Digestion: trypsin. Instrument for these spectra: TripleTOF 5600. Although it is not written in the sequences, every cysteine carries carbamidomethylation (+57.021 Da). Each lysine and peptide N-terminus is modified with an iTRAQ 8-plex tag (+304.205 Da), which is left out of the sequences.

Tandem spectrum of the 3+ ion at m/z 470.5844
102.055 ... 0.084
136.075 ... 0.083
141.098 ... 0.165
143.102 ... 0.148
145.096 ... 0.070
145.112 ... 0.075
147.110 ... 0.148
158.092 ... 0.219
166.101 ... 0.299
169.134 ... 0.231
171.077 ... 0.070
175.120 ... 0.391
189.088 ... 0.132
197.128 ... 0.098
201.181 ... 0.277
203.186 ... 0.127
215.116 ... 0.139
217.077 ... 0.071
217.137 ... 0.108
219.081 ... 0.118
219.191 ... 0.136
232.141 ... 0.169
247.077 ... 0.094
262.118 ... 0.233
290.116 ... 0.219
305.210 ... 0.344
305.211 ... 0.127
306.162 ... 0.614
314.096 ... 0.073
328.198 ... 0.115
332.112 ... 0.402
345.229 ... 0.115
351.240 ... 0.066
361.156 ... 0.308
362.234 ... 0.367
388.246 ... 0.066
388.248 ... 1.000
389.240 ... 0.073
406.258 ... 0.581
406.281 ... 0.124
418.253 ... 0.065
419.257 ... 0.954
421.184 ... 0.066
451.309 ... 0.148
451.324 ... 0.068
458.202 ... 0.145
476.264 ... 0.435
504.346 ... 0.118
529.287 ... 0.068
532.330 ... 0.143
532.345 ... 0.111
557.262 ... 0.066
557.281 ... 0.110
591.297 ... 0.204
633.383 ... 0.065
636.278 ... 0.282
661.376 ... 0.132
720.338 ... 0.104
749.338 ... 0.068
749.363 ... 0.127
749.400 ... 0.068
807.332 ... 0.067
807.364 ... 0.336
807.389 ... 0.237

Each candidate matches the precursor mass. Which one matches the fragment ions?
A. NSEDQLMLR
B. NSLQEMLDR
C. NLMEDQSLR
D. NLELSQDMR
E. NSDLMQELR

D, that is, NLELSQDMR.

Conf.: 95%
Peak annotations: y1 (175.120) | y2 (306.162) | y3 (421.184) | y5 (636.278) | y6 (749.363) | b1 (419.257) | b2 (532.345) | b3 (661.376) | y1-NH3 (158.092) | a2 (504.346) | a3 (633.383) | imm(E) (102.055) | intact tag (305.211)
Further peaks fit a co-eluting peptide: TPVSEDMLGR [z=3] - y2 (232.141) | y4 (476.264) | y5 (591.297) | y6 (720.338) | y7 (807.364)